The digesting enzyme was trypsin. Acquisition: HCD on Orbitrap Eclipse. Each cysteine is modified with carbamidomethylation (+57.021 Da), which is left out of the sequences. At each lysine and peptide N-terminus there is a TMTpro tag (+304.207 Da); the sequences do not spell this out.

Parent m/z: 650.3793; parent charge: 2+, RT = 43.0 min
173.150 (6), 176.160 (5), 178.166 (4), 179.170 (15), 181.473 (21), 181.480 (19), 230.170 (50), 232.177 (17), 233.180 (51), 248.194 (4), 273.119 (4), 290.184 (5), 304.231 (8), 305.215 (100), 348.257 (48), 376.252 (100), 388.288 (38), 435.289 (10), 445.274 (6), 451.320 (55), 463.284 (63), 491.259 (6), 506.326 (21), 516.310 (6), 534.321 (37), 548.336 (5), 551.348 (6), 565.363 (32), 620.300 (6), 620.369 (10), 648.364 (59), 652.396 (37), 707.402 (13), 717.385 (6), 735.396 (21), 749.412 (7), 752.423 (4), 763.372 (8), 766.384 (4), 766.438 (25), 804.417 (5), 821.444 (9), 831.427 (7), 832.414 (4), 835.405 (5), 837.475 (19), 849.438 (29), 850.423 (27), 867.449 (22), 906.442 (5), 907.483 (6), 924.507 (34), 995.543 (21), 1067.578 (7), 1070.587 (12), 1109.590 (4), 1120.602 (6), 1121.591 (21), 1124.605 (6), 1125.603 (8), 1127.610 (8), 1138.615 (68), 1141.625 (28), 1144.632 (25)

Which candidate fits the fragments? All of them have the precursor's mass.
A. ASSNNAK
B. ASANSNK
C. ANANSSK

B, sequence ASANSNK. How many b and y ions does each candidate match? 6 for A, 12 for B and 4 for C.

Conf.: confident
Marked peaks: 273.119 internal SAN | 305.215 intact tag | 348.257 a1 | 376.252 b1 | 435.289 a2 | 445.274 b2-H2O | 451.320 y1 | 463.284 b2 | 506.326 a3 | 516.310 b3-H2O | 534.321 b3 | 548.336 y2-NH3 | 565.363 y2 | 620.369 a4 | 648.364 b4 | 652.396 y3 | 707.402 a5 | 717.385 b5-H2O | 735.396 b5 | 749.412 y4-NH3 | 766.438 y4 | 821.444 a6 | 831.427 b6-H2O | 832.414 b6-NH3 | 837.475 y5 | 849.438 b6 | 907.483 y6-NH3 | 924.507 y6